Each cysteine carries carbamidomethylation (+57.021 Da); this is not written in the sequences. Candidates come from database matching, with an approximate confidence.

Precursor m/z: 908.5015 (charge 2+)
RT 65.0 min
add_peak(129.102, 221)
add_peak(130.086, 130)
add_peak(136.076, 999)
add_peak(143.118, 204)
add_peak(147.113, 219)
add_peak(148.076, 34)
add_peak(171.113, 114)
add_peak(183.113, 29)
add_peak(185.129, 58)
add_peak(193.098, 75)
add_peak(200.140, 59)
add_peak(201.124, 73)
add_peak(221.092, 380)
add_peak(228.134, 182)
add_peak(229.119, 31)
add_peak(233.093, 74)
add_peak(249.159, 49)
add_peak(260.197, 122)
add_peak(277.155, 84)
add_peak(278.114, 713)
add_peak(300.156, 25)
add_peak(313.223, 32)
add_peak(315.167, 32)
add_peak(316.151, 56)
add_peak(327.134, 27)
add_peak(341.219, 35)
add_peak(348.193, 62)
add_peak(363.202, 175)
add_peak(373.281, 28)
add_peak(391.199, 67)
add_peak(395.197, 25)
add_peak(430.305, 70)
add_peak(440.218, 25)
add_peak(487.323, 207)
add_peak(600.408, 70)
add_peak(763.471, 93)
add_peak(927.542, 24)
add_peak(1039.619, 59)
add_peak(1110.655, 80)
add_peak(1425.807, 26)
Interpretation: YGGLSDLALYYIGGIIK
Certainty: 0.99
Modifications: none | Explained intensity: 95% | Observed mass: 1814.988 Da | Residues the ladder does not order: Y1-G2, S5-L7, L9-Y10
Fragment assignments: 136.076: immonium Y, 278.114: b3, 221.092: b2, 129.102: y1-H2O, 147.113: y1, 487.323: y5, 143.118: int(GL-CO), 228.134: int(GGL), 363.202: a4, 130.086: y1-NH3, 260.197: y2, 171.113: int(GL), 763.471: y7, 277.155: int(LY), 1110.655: y10, 193.098: a2, 201.124: int(LS), 600.408: y6, 430.305: y4, 391.199: b4, 348.193: int(ALY), 1039.619: y9, 185.129: int(LA), 316.151: int(LSD), 249.159: int(LY-CO), 341.219: int(IGGI), 315.167: int(GGLS), 229.119: int(DL), 183.113: int(LS-H2O), 373.281: y3, 327.134: int(YY), 1425.807: y13, 440.218: int(LYY), 300.156: int(DLA)

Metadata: Species of origin: Vibrio anguillarum. Protease for the digest: trypsin. Spectra from Q Exactive, fragmentation method HCD.